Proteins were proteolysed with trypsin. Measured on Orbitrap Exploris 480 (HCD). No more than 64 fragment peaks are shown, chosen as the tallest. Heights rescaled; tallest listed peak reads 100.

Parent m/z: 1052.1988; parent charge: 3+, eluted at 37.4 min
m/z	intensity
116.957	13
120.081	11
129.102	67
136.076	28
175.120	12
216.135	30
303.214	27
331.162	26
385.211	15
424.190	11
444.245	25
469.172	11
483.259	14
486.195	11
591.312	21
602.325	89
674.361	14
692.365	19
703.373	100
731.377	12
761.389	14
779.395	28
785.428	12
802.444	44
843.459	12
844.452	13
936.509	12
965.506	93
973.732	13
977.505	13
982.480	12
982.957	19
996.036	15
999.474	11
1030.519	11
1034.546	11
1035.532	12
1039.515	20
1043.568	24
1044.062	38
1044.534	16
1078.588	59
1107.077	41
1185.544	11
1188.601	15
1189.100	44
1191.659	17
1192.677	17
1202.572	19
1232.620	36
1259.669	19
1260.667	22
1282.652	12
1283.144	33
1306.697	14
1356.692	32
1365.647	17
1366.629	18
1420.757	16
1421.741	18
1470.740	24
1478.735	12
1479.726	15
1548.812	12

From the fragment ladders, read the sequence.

At charge 3+, a precursor m/z of 1052.1988 gives a neutral mass of 3153.575 Da.

y ions read from the C-terminal end; the starting point is water plus a proton (19.018):
y2 303.214: +284.196 = a gap consistent with K + R
y(n) 602.325: +299.111 = an unread stretch
y(n) 703.373: +101.048 = T
y(n) 802.444: +99.071 = V
y(n) 965.506: +163.062 = Y
y(n) 1078.588: +113.082 = L/I
y(n) 1191.659: +113.071 = L/I
y(n) 1306.697: +115.038 = D
y(n) 1420.757: +114.060 = N
y(n) 1548.812: +128.055 = Q
MH+ - last y ion: 1605.77 = an unread stretch

The b series is read from the N-terminus and starts from a proton (1.007):
b2 216.135: +215.128 = a gap consistent with K + S
b3 331.162: +115.027 = D
b4 444.245: +113.083 = L/I
b5 591.312: +147.067 = F
b6 692.365: +101.053 = T
b7 779.395: +87.030 = S
b9 1039.515: +260.120 = a gap consistent with L/I + M(+15.99), or P + Y
b10 1202.572: +163.057 = Y
b11 1365.647: +163.075 = Y
b12 1478.735: +113.088 = L/I

Joining the ladders at b 1478.735 and y 1548.812: 128.04 = Q

Together the steps give (215.128 Da)DLFTS(260.120 Da)YYLQQNDLLYVT(299.111 Da)(284.196 Da), with each open stretch written as its mass. Each L may be isoleucine.

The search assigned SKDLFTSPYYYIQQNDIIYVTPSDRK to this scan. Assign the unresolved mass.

215.128 = SK (calculated 215.127)
260.120 = PY (calculated 260.116)
299.111 = PSD (calculated 299.112)
284.196 = RK (calculated 284.196)
The whole peptide comes to 3153.566 Da, against 3153.575 measured.

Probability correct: 99%
Ion assignments:
303.21  y2
602.33  y5
703.37  y6
802.44  y7
965.51  y8
483.26  y8^2
1078.59  y9
1191.66  y10
1306.70  y11
1420.76  y12
1548.81  y13
1188.60  y19^2
1282.65  y21^2
216.14  b2
331.16  b3
444.25  b4
591.31  b5
692.37  b6
779.40  b7
1039.52  b9
1202.57  b10
1365.65  b11
1478.74  b12
129.10  y1-H2O
785.43  y7-NH3
674.36  b6-H2O
761.39  b7-H2O
1185.54  b10-NH3
385.21  internal-VTPS
424.19  internal-PYY
486.20  internal-QQND
120.08  imm F
136.08  imm Y
1283.14  y21^2 13C
1479.73  b12 13C